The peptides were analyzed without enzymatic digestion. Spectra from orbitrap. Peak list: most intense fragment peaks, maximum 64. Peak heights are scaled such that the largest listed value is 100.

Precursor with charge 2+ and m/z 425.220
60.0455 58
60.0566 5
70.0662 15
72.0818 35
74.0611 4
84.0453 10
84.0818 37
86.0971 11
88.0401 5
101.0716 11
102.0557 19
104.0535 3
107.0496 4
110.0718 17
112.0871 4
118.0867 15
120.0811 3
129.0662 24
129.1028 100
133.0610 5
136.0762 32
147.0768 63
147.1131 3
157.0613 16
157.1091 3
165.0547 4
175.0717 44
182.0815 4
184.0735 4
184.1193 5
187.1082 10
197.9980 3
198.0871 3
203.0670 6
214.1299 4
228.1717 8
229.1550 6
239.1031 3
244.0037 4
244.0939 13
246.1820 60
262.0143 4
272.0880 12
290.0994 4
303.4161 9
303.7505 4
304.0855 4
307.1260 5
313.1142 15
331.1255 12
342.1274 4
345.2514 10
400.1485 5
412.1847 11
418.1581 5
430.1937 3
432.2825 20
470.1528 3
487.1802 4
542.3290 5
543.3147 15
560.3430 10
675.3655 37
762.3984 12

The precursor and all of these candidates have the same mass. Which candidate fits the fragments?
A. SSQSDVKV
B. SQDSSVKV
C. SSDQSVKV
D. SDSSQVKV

C
Looking at matched b and y ions, we get 6 for A, 7 for B, 10 for C and 7 for D.

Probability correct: 0.99
Fragment annotation: 118.0867: y(1) | 246.1820: y(2) | 345.2514: y(3) | 432.2825: y(4) | 560.3430: y(5) | 675.3655: y(6) | 762.3984: y(7) | 175.0717: b(2) | 290.0994: b(3) | 418.1581: b(4) | 228.1717: y(2)-H2O | 229.1550: y(2)-NH3 | 542.3290: y(5)-H2O | 543.3147: y(5)-NH3 | 157.0613: b(2)-H2O | 272.0880: b(3)-H2O | 400.1485: b(4)-H2O | 487.1802: b(5)-H2O | 60.0455: a(1) | 147.0768: a(2) | 187.1082: int. SV | 203.0670: int. SD | 244.0939: int. DQ | 313.1142: int. SDQ-H2O | 331.1255: int. SDQ | 430.1937: int. DQSV | 72.0818: immonium V | 84.0453: immonium Q-NH3 | 84.0818: immonium K-NH3 | 88.0401: immonium D | 101.0716: immonium Q